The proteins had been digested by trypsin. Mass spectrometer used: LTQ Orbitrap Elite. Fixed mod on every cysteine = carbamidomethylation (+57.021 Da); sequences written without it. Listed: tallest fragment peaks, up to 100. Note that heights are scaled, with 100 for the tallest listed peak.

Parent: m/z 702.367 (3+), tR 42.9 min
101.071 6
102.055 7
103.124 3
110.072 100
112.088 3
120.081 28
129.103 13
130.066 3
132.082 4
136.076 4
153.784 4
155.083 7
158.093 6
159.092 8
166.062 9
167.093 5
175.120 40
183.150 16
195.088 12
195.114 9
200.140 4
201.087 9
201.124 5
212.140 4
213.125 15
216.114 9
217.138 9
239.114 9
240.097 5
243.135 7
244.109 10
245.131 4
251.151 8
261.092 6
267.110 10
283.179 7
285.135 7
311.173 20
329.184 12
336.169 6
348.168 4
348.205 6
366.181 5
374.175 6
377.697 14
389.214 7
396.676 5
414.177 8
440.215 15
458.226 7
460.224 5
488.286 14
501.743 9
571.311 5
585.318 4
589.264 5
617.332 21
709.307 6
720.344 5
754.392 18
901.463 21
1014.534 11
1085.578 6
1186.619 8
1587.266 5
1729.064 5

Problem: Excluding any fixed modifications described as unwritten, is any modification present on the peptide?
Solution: No reportable modification.

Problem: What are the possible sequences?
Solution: PLHGWEQATALFHEVVDR
Conf.: confident

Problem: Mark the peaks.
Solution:
ion	m/z
imm(H)	110.072
y1+	175.120
imm(F)	120.081
y5+	617.332
y7+	901.463
y6+	754.392
a2+	183.150
y6++	377.697
y4+	488.286
internal-HG	195.088
y8+	1014.534
internal-GW	244.109
internal-HE	267.110
internal-GW-CO	216.114
y3++	195.114
internal-HE-CO	239.114
b9-H2O++	501.743
y10+	1186.619
internal-FHE	414.177
imm(W)	159.092
internal-LH	251.151
internal-FH	285.135
imm(E)	102.055
y3+	389.214
imm(Q)	101.071
y1-NH3+	158.093
y9+	1085.578
b3+	348.205
internal-HG-CO	167.093
internal-HEV	366.181
b6+	720.344
b8++	460.224
internal-HEV-H2O	348.168
imm(R-NH3)	112.088

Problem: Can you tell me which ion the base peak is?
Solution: Ion imm(H) is the peak at m/z 110.072: the immonium ion of histidine.

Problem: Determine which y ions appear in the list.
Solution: y1, y3, y4, y5, y6, y7, y8, y9 and y10.

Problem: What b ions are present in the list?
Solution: b3, b6 and b8.